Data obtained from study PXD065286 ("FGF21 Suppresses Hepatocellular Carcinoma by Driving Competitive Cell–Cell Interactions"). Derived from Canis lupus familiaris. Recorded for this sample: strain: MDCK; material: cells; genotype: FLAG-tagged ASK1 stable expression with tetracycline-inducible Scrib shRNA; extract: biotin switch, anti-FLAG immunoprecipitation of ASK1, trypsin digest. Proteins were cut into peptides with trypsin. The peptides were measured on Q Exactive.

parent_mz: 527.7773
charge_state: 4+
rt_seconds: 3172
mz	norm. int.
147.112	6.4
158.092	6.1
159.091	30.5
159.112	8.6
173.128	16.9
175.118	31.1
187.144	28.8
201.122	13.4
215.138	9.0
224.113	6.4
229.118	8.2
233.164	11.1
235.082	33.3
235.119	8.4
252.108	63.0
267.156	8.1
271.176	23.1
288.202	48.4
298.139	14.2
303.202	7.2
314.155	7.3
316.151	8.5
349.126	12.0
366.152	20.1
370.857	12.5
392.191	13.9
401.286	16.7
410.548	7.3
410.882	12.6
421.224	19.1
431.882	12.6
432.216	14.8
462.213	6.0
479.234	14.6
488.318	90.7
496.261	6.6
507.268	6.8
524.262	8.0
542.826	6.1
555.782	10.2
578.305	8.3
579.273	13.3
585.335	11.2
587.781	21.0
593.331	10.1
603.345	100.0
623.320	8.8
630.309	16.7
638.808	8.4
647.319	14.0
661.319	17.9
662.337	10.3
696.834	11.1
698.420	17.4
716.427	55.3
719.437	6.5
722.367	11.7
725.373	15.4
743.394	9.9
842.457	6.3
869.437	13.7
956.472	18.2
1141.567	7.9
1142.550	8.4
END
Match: NHNIKPHWM(ox)FALDSIIR (0.98)
Modifications: oxidation on M9
Monoisotopic mass: 2107.0785 Da
Error: +0.7 ppm
Backbone bonds with an ion: 12 of 16
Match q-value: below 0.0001
Protein's organism: Canis lupus
Observed mass: 2107.080 Da
Ion assignments: 158.092: y_1-NH3 | 159.091: imm. W | 173.128: int(SI-CO) | 175.118: y_1 | 201.122: int(SI) | 224.113: a_2 | 229.118: int(LD) | 235.082: b_2-NH3 | 235.119: int(PH) | 252.108: b_2 | 271.176: y_2-NH3 | 288.202: y_2 | 298.139: int(LDS-H2O) | 316.151: int(LDS) | 349.126: b_3-NH3 | 366.152: b_3 | 392.191: b_9+++ | 401.286: y_3 | 421.224: b_7++ | 462.213: b_4-NH3 | 479.234: b_4 | 488.318: y_4 | 579.273: b_9-NH3++ | 585.335: y_5-H2O | 587.781: b_9++ | 603.345: y_5 | 661.319: b_10++ | 696.834: b_11++ | 698.420: y_6-H2O | 716.427: y_6
Likely co-fragmented peptide: VSFELFADK, charge 2, m/z 528.27; its peaks: 147.112: y_1 | 593.331: y_5 | 722.367: y_6 | 869.437: y_7 | 956.472: y_8